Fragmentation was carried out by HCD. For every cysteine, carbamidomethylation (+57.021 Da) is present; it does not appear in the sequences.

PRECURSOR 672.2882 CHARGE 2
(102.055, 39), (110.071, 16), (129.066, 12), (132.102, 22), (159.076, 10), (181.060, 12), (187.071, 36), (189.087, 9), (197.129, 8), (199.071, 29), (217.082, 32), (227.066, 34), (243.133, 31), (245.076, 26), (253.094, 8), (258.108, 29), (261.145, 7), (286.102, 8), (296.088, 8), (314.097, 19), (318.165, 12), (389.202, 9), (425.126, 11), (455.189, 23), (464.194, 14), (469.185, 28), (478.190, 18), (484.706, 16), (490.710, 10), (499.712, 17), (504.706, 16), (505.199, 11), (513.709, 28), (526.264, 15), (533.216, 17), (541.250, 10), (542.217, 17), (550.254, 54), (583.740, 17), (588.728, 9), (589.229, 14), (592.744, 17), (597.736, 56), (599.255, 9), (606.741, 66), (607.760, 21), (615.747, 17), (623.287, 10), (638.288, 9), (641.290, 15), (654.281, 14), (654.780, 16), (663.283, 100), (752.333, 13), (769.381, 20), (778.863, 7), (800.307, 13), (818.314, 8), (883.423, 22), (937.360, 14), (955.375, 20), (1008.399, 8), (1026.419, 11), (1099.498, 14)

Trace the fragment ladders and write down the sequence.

The precursor at m/z 672.2882, charge 2+, has a neutral mass of 1342.562 Da.

y ladder, read from the C-terminal end, beginning with water plus a proton (19.018):
y1 132.102: +113.084 = L/I
y2 261.145: +129.043 = E
y3 318.165: +57.020 = G
y4 389.202: +71.037 = A
y5 526.264: +137.062 = H
y6 641.290: +115.026 = D
y7 769.381: +128.091 = K
y8 883.423: +114.042 = N
y10 1099.498: +216.075 = a gap that could be D + T, or E + S
From the final y ion to the whole peptide (MH+): 244.07 = a gap that could be D + E, or M(+15.99) + P

The b ions, taken from the N-terminus, build up from a proton (1.007):
b2 245.076: +244.069 = a gap that could be D + E, or M(+15.99) + P
b? 818.314: +573.238 = an unresolved gap
b? 955.375: +137.061 = H
b? 1026.419: +71.044 = A
Last b ion to whole peptide (MH+, less water): 299.14 = an unresolved gap

Sequence with mass gaps: [244.069][216.075]NKDHAGEL. Any L could be I.

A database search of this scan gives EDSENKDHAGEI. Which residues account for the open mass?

- ED: calculated 244.070, observed 244.069
- SE: calculated 216.075, observed 216.075
Calculated mass 1342.564 Da; observed 1342.562 Da.

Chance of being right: 0.99
Assignments: [(663.283, "parent-18^2+"), (606.741, "b11^2+"), (597.736, "b11-18^2+"), (550.254, "y10^2+"), (102.055, "a1"), (187.071, "internal-GE"), (227.066, "b2-18"), (217.082, "a2"), (243.133, "y2-18"), (258.108, "internal-AGE"), (513.709, "b9^2+"), (469.185, "b8-18^2+"), (245.076, "b2"), (883.423, "y8"), (132.102, "y1"), (607.760, "y11^2+"), (955.375, "b8"), (769.381, "y7"), (314.097, "b3-18"), (478.190, "b8^2+"), (542.217, "b10^2+"), (533.216, "b10-18^2+"), (110.071, "imm H"), (504.706, "b9-18^2+"), (526.264, "y5"), (641.290, "y6"), (937.360, "b8-18"), (1099.498, "y10"), (800.307, "b7-18"), (129.066, "internal-AG"), (318.165, "y3"), (505.199, "b9-17^2+"), (1026.419, "b9"), (541.250, "y10-18^2+"), (159.076, "internal-GE-28"), (599.255, "y11-17^2+"), (389.202, "y4"), (253.094, "internal-DH"), (1008.399, "b9-18"), (818.314, "b7"), (261.145, "y2")]